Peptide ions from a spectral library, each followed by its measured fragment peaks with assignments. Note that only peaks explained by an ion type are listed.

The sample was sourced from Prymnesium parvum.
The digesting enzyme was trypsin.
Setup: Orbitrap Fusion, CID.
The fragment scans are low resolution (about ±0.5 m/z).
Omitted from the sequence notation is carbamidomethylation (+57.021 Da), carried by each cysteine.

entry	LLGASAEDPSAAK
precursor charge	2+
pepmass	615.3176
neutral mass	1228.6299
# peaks
199.2;13 <a2>
227.2;13 <b2>
284.2;14 <b3>
289.1;10 <y3>
355.1;23 <b4>
414.2;16 <a5>
473.2;41 <y5>
571.3;14 <y6-NH3>
588.2;16 <y6>
606.3;100 <p-H2O 2+>
717.3;28 <y7>
757.4;14 <b8>
788.3;22 <y8>
875.4;43 <y9>
941.6;21 <b10>
1003.5;53 <y11>
Match probability: 0.99

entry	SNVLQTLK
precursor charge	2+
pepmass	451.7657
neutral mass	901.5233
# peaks
147.2;12 <y1>
185.1;8 <b2-NH3>
202.0;81 <b2>
260.2;10 <y2>
273.1;6 <a3>
301.1;65 <b3>
361.2;15 <y3>
362.3;4 <y3 isotope>
397.2;9 <b4-NH3>
443.2;69 <p-H2O 2+>
489.3;41 <y4>
490.2;7 <y4 isotope>
542.3;5 <b5>
602.4;100 <y5>
603.4;40 <y5 isotope>
626.3;5 <b6-NH3>
701.4;54 <y6>
739.4;7 <b7-NH3>
756.4;15 <b7>
Match probability: 0.99

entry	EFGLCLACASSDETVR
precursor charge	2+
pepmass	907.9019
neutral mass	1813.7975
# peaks
375.3;15 <y3>
419.2;11 <a4>
429.2;15 <b4-H2O>
504.2;17 <y4>
589.3;26 <b5-H2O>
619.3;19 <y5>
685.0;11 <y12 2+>
692.4;12 <a6>
702.3;35 <b6-H2O>
706.4;39 <y6>
720.4;7 <b6>
773.5;24 <b7-H2O>
774.4;11 <b7-H2O isotope>
791.3;24 <b7>
793.4;70 <y7>
794.3;10 <y7 isotope>
864.4;43 <y8>
865.4;21 <y8 isotope>
898.8;72 <p-H2O 2+>
933.5;10 <b8-H2O>
951.5;16 <b8>
1006.4;12 <y9-H2O>
1022.4;15 <b9>
1024.4;100 <y9>
1025.4;42 <y9 isotope>
1095.5;94 <y10>
1096.5;38 <y10 isotope>
1109.5;12 <b10>
1208.7;35 <y11>
1209.8;13 <y11 isotope>
1311.5;10 <b12>
1368.5;29 <y12>
Match probability: 0.99

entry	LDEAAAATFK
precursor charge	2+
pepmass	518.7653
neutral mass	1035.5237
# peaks
201.1;10 <a2>
229.2;31 <b2>
358.1;8 <b3>
395.2;9 <y3>
411.1;9 <b4-H2O>
429.2;14 <b4>
466.3;20 <y4>
482.3;5 <b5-H2O>
500.3;23 <b5>
501.3;8 <b5 isotope>
509.7;100 <p-H2O 2+>
537.3;23 <y5>
571.3;9 <b6>
608.4;38 <y6>
679.5;26 <y7>
743.4;7 <b8>
808.5;54 <y8>
923.4;5 <y9>
Match probability: 0.99